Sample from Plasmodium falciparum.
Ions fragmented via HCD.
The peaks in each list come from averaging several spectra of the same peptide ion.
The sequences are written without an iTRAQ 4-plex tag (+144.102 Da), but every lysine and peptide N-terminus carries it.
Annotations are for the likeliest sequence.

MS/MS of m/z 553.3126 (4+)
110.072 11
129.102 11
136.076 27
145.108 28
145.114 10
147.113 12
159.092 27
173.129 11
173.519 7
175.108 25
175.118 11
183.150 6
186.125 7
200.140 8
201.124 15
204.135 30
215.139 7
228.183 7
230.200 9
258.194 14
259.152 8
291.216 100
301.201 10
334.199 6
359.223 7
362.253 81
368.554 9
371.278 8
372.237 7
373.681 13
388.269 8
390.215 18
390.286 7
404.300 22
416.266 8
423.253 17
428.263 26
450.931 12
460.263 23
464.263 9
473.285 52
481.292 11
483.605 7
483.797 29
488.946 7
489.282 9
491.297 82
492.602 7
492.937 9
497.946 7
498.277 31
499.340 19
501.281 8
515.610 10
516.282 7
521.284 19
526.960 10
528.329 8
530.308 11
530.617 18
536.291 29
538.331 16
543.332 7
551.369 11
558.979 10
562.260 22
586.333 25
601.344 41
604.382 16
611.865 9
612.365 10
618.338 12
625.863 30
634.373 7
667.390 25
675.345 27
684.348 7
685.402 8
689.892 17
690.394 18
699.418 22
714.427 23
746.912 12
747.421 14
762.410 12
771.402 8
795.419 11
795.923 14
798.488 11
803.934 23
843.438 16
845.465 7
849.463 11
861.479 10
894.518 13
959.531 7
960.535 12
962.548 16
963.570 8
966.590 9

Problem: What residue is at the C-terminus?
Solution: Lysine [K].

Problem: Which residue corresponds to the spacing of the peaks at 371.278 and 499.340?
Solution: The separation is 128.062, consistent with glutamine (Q) at residue mass 128.059.

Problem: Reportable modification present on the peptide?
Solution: Negative.

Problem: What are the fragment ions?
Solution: 291.216 y1 +K; 362.253 y2 +A; 491.297 y3 +E; 604.382 y4 +I; 960.535 y7 +QNN; 258.194 b1 +L; 371.278 b2 +L; 499.340 b3 +Q; 966.590 b7; 483.797 b7++; 368.554 b8+++ +H; 625.863 b9++ +F; 689.892 b10++ +Q; 460.263 b10+++; 746.912 b11++ +N; 498.277 b11+++; 803.934 b12++ +N; 536.291 b12+++; 473.285 y3-H2O; 795.419 b12-NH3++; 230.200 a1; 481.292 internal-QPVR; 110.072 imm(H); 145.108 tag ion; 690.394 b10++ iso1; 747.421 b11++ iso1; 795.923 b12-NH3++ iso1

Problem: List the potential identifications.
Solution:
- LLQPVRDHFQNNIEAK [99%]

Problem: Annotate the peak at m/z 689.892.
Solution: m/z 689.892 represents b10++, namely the first 10 residues (LLQPVRDHFQ), charge 2+.

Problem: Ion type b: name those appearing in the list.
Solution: b1, b2, b3, b7, b8, b9, b10, b11 and b12.

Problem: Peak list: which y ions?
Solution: y1, y2, y3, y4 and y7.